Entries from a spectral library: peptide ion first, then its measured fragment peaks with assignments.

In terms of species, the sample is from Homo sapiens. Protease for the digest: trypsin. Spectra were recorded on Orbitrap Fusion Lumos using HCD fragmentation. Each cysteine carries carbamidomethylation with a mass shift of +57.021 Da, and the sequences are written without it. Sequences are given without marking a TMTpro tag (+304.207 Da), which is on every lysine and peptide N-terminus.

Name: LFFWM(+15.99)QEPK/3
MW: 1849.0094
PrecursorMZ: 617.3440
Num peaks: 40
120.081 18 F immonium
159.092 32 W immonium
165.069 5
178.404 12
178.410 36
187.087 5
230.113 6 int QE-CO
230.170 5
241.082 5
258.108 5 int QE
274.690 14 y2++
276.101 9 int M(+15.99)Q
305.214 8 tag ion
334.122 4 int WM(+15.99)
382.736 4
388.288 6
390.304 5 a1
405.144 5 int M(+15.99)QE
418.299 19 b1
451.320 28 y1
548.373 100 y2
564.403 4
565.367 32 b2
608.329 9
652.399 6
659.405 6 y3-H2O
664.872 5
677.414 4 y3
684.419 5
684.441 5 a3
712.435 54 b3
764.462 16
769.455 4
843.448 4
870.518 9 a4
898.513 19 b4
916.490 7
937.531 5
981.550 5 b5-CH4SO
1045.549 5 b5
Reliability: 99%

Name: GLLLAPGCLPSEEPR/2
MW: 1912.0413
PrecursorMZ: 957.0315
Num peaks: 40
175.119 3 y1
178.409 100
230.170 4
255.145 3 y2-NH3
272.172 16 y2
305.215 4 tag ion
362.236 5 b1
376.288 3
401.215 3 y3
404.283 4
447.326 3 a2
475.320 13 b2
560.411 3 a3
588.405 16 b3
688.432 3
701.489 16 b4
714.342 5 y6
772.526 17 b5
802.476 5
929.477 3
948.531 5
1044.479 3 y9
1110.604 3
1111.610 7
1141.530 31 y10
1199.711 3 b9
1212.568 13 y11
1225.651 4
1325.651 10 y12
1438.739 9 y13
1509.797 6
1551.819 3 y14
1608.848 3
1683.894 3
1750.926 5
1751.919 17
1755.932 11
1756.933 18
1757.938 21
1821.760 5
Reliability: 99%

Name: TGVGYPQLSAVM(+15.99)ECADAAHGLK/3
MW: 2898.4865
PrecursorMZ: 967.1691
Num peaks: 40
110.071 7 H immonium
136.076 6 Y immonium
178.405 18
178.412 16
226.119 19 int PQ
230.170 6
339.203 8 int PQL
379.746 20 y4++
406.263 9 b1
408.224 9
451.321 25 y1
463.284 6 b2
504.278 6
534.358 6 a3
560.820 8
562.353 20 b3
564.405 10 y2
619.374 28 b4
621.426 53 y3
754.443 18 a5
758.485 32 y4
782.437 100 b5
829.522 13 y5
900.559 12 y6
945.837 7 parent-CH4SO+++
946.171 39
961.501 6 parent-NH3+++
1007.548 18 b7
1015.586 10 y7
1028.037 10
1060.036 7
1086.622 9 y8
1120.632 13 b8
1207.663 8 b9
1246.653 9 y9
1278.701 10 b10
1338.186 7
1375.696 8 y10
1377.768 14 b11
1458.733 12 y11-CH4SO
Reliability: 99%

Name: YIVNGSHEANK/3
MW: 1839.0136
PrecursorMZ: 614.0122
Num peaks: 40
110.071 82 H immonium
178.407 34
230.170 14
267.109 13 int HE
305.214 16 tag ion
388.288 14
426.251 9
451.320 33 y1
451.755 29 y5++
468.278 36 b1
508.342 14
524.299 25
529.291 23 b7-H2O++
538.297 32 b7++
565.363 53 y2
581.362 48 b2
588.820 15
592.321 8
592.654 11
602.818 46 b8++
608.008 14 parent-H2O+++
608.339 18 parent-NH3+++
636.400 100 y3
638.337 15 b9++
680.431 39 b3
695.358 9 b10++
747.433 9 y4-H2O
765.443 68 y4
794.473 20 b4
833.944 8
839.947 15
840.447 21
841.952 19
842.955 25
851.495 28 b5
902.502 14 y5
910.532 18 a6
920.516 31 b6-H2O
938.527 83 b6
1160.598 11 y8
Reliability: 99%